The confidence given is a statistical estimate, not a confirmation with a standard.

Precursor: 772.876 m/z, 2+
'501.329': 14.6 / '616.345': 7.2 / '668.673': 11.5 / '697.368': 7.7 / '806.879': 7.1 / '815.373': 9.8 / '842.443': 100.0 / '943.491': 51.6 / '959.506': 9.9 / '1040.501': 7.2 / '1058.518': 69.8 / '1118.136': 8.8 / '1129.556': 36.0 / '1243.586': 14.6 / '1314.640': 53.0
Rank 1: VMANADTPEDAIAAR
Probability: 0.99
Modified residues: none
Formula: C63H105N19O24S
Monoisotopic mass: 1543.7301 Da
Bonds covered: 6 of 14
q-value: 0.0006
Order not shown by the fragments: V1-M2, A3-N4, P8-E9, D10-R15
Assigned peaks:
y6 616.35
y8 842.44
y9 943.49
y10-H2O 1040.50
y10 1058.52
y11 1129.56
y13 1314.64

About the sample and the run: The specimen is from Arabidopsis thaliana. Conditions of this sample: strain: Col-0; time: 2.5 weeks growth; medium: soil, 16 hour photoperiod. Digest: trypsin. Acquisition instrument: Q Exactive.